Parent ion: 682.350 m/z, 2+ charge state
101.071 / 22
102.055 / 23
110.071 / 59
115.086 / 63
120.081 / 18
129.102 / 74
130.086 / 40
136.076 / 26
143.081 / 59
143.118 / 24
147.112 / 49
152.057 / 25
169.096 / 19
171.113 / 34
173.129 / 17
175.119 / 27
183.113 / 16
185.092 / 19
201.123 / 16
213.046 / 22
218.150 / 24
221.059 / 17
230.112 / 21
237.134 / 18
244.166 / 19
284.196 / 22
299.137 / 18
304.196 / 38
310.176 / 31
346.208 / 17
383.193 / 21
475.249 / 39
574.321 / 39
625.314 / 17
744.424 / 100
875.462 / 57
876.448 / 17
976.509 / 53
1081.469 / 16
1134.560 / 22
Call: AASGTTMGLVEQAK - 99%
Modified residues: none; Chemical formula: C56H98N16O21S; Intensity explained: 60%; Bond coverage: 10 of 13; Termini: one end was not made by the enzyme; Order not shown by the fragments: G4-T5, G8-L9
Explained peaks: 101.071 [Imm-Q], 102.055 [Imm-E], 115.086 [a2], 129.102 [y1-H2O], 130.086 [y1-NH3], 143.081 [b2], 143.118 [internal GL-CO], 147.112 [y1], 171.113 [internal GL], 201.123 [y2-NH3], 218.150 [y2], 230.112 [b3], 346.208 [y3], 475.249 [y4], 574.321 [y5], 744.424 [y7], 875.462 [y8], 976.509 [y9]

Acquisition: The study's record names Callithrix jacchus and Mus musculus. Sample details: health: normal; time: adult; extract: postsynaptic density fraction. Digestion enzyme: trypsin. Mass spectrometer Q Exactive HF-X, fragmentation HCD.